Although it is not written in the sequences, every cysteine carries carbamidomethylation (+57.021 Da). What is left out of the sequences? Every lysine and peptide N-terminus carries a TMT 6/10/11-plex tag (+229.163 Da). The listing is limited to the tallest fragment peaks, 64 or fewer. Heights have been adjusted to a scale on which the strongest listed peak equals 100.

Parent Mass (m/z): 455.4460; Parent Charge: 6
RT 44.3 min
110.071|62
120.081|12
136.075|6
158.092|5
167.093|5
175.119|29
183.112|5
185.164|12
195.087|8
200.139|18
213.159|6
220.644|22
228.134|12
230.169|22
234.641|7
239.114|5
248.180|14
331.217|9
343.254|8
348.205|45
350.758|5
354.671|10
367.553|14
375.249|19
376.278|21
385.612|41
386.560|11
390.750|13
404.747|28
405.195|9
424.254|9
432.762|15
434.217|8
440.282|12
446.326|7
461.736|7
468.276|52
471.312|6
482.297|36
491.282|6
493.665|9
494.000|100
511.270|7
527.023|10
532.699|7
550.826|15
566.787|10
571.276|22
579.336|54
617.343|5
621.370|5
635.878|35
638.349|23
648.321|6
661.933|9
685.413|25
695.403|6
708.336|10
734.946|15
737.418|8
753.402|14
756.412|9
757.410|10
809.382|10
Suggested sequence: LKPKPIDVQVITHHMQR - 99%
Elemental formula: C115[13C]12H214N31[15N]3O29S
Theoretical neutral mass: 2726.6350 Da
Bond coverage: 12 of 16
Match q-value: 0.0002
From protein: Actin-related protein 3 (Actr3, Q99JY9)
Precursor neutral mass: 2726.632 Da
Residues the ladder does not order: P3-K4, P5-D7, M15-Q16
Peak annotations: {"b7+++": 494.000, "imm(H)": 110.071, "b4+++": 385.612, "y1": 175.119, "y4": 571.276, "whole tag": 230.169, "y6": 809.382, "y9-NH3++": 566.787, "y5++": 354.671, "y5": 708.336, "b8+++": 527.023, "y6++": 405.195, "y3": 434.217, "b1": 343.254, "y7++": 461.736, "y8++": 511.270, "b2++": 350.758, "y1-NH3": 158.092}

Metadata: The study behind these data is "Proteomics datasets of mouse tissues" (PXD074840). Sample: Mus musculus. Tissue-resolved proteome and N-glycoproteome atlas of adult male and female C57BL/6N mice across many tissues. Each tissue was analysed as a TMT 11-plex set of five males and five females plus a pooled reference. Sample details: strain: C57BL/6N; sex: male and female mixed in TMT set. Enzymatic digestion was performed using trypsin. Instrument and fragmentation method: Orbitrap Exploris 240, HCD.